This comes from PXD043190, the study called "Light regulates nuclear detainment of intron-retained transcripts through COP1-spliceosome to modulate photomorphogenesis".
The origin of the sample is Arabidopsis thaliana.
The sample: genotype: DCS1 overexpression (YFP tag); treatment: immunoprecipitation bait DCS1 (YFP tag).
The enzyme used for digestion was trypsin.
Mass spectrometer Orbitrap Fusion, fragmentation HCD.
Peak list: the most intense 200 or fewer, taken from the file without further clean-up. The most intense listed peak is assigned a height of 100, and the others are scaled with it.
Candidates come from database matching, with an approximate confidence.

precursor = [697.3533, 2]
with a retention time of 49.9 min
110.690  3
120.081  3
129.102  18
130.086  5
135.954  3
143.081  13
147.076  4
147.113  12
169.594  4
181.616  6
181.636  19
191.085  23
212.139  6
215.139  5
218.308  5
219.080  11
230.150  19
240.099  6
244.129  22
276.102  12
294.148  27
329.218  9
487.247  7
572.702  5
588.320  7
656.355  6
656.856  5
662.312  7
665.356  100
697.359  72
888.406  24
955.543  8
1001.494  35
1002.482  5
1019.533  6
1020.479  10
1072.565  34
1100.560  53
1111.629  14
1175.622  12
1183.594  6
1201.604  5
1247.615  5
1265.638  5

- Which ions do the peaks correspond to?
  147.113 (y1), 294.148 (y2), 1019.533 (y8), 1175.622 (y10), 588.320 (y10^2), 219.080 (b2), 276.102 (b3), 662.312 (b6), 888.406 (b8), 1001.494 (b9), 1100.560 (b10), 129.102 (y1-H2O), 130.086 (y1-NH3), 230.150 (y2-CH4SO), 329.218 (y3-CH4SO), 955.543 (y8-CH4SO), 1111.629 (y10-CH4SO), 1183.594 (b11-CH4SO), 191.085 (a2), 1072.565 (a10), 665.356 (precursor-CH4SO^2), 697.359 (precursor^2)

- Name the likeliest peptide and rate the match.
  SMGVMRPELVM(+15.99)K
Assignment confidence: confident
Runners-up: none

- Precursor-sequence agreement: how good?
  Error in ppm: -0.5 (calculated m/z 697.3537).

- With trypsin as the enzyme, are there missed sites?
  None.

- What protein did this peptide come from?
  V-type proton ATPase subunit c2 (VHA-c2, P59228), residues 43 to 54; it is shared, with other genes numbering 5.

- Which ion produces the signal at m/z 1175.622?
  m/z: 1175.622 | Ion: y10 | Description: the last 10 residues (GVMRPELVMK), charge 1+